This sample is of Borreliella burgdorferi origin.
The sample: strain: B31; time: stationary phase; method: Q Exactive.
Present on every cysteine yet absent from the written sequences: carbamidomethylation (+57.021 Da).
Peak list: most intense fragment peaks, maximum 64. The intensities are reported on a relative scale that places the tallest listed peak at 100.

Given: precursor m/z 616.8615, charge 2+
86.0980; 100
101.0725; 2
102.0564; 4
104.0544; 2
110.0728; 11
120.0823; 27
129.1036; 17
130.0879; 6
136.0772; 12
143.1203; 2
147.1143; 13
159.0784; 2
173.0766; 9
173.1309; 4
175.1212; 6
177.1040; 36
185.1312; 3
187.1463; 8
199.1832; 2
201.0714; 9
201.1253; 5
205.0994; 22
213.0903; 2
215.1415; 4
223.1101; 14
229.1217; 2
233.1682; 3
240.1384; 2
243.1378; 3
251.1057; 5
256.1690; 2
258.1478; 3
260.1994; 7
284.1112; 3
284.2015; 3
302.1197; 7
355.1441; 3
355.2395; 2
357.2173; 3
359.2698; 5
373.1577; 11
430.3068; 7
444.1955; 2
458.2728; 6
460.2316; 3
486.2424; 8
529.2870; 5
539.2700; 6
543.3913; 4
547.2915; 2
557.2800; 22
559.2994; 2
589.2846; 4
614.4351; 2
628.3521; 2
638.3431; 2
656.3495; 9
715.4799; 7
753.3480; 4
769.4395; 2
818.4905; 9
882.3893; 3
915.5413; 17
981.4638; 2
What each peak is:
ion	m/z
y1	147.11
y2	260.20
y3	359.27
y4	430.31
y5	543.39
y6	614.44
y7	715.48
y1-H2O	129.10
y1-NH3	130.09
a2	233.17
internal-ALA	256.17
internal-LAV	284.20
internal-ALAV	355.24
internal-TALA	357.22
immonium L/I	86.10
immonium F	120.08
Proposed peptides: {"FIPCTALAVLK": "99%"}
Chemical formula: C58H97N13O14S
Calculated monoisotopic mass: 1231.6999 Da
Intensity explained: 40%
Order not shown by the fragments: F1-C4